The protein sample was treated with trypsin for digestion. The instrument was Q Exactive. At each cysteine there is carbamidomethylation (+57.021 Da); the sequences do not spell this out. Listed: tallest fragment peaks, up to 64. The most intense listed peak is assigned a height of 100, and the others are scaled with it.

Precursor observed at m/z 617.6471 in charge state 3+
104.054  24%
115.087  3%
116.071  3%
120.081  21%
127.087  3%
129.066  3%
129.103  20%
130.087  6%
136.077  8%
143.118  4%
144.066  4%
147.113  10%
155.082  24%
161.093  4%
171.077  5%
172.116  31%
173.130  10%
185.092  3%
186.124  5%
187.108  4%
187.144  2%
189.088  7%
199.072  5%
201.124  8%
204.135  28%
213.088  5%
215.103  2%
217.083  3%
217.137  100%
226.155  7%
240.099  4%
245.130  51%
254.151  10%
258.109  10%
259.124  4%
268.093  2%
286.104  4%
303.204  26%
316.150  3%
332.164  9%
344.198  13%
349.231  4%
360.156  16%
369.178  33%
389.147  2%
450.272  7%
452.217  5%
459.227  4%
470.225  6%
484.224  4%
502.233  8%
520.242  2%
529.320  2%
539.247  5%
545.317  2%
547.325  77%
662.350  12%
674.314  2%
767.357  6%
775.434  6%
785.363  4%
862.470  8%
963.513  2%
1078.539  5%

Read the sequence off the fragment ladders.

For the precursor at m/z 617.6471 in charge state 3+, the neutral mass is 1849.919 Da.

y ions, from the C-terminus, starting at water plus a proton (19.018):
y1 147.113: +128.095 = K
y2 204.135: +57.022 = G
y3 303.204: +99.069 = V
y4 450.272: +147.068 = F
y5 547.325: +97.053 = P
y6 662.350: +115.025 = D
y7 775.434: +113.084 = L/I
y8 862.470: +87.036 = S
y9 963.513: +101.043 = T
y10 1078.539: +115.026 = D
Delta mass, final y ion to intact peptide (MH+): 772.39 = residues not identified by this step

The b ladder begins at 1.007 (a proton) and is read from the N-terminus:
b2 245.130: +244.123 = a mass that would fit F + P, or L/I + M
b3 332.164: +87.034 = S
b5 520.242: +188.078 = a mass that would fit G + M, or S + T
b7 674.314: +154.072 = a mass that would fit G + P

Across the two ladders, b 674.314 to the complement of y 1078.539: 99.08 = V

Reading, N- to C-terminus: [244.123 Da]S[188.078 Da][154.072 Da]VDTSLDPFVGK (unresolved stretches are given as masses). L is written for L/I.

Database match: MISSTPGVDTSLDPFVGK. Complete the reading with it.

Gap 244.123 -> MI (244.125)
Gap 188.078 -> ST (188.080)
Gap 154.072 -> PG (154.074)
Calculated mass 1849.913 Da; observed 1849.919 Da.

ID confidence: 99%
Peaks accounted for: 104.054 = imm(M), 120.081 = imm(F), 127.087 = internal PG-28, 129.103 = y1-18, 130.087 = y1-17, 147.113 = y1, 155.082 = internal PG, 161.093 = internal ST-28, 171.077 = internal ST-18, 173.130 = internal IS-28, 185.092 = internal DP-28, 186.124 = y2-18, 187.108 = y2-17, 189.088 = internal ST, 199.072 = internal DT-18, 201.124 = internal IS, 204.135 = y2, 213.088 = internal DP, 215.103 = internal VD, 217.083 = internal DT, 217.137 = a2, 245.130 = b2, 254.151 = internal PGV, 303.204 = y3, 316.150 = internal VDT, 332.164 = b3, 344.198 = internal PFV, 360.156 = internal DPF, 369.178 = internal PGVD, 450.272 = y4, 459.227 = internal DPFV, 470.225 = internal PGVDT, 502.233 = b5-18, 520.242 = b5, 547.325 = y5, 662.350 = y6, 674.314 = b7, 775.434 = y7, 862.470 = y8, 963.513 = y9, 1078.539 = y10